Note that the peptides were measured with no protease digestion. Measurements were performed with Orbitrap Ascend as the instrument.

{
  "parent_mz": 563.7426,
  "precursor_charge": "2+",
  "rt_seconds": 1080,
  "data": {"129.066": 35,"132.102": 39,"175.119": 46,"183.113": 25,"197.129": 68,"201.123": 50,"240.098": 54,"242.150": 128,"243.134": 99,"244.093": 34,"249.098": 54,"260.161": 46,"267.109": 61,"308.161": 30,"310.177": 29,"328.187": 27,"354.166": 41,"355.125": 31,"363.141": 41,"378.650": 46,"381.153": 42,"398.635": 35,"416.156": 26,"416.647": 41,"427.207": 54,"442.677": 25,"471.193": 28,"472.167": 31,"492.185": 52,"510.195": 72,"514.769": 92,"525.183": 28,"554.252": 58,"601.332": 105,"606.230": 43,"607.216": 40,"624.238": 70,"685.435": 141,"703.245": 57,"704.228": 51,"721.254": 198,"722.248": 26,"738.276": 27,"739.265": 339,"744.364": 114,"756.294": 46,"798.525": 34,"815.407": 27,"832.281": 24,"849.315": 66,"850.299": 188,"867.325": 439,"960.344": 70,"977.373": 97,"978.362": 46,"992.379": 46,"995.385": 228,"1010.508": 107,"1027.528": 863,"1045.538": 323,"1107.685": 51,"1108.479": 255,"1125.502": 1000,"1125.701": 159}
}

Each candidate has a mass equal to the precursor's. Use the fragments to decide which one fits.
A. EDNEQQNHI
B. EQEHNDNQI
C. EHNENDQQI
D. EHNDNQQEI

Answer: C
The number of matched b and y ions is 2 for A, 4 for B, 9 for C and 5 for D.

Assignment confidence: almost certain
Fragment assignments: 132.102 (y1), 242.150 (y2-H2O), 243.134 (y2-NH3), 249.098 (b2-H2O), 260.161 (y2), 267.109 (b2), 363.141 (b3-H2O), 381.153 (b3), 492.185 (b4-H2O), 510.195 (b4), 606.230 (b5-H2O), 607.216 (b5-NH3), 624.238 (b5), 721.254 (b6-H2O), 739.265 (b6), 849.315 (b7-H2O), 850.299 (b7-NH3), 867.325 (b7), 977.373 (b8-H2O), 978.362 (b8-NH3), 995.385 (b8)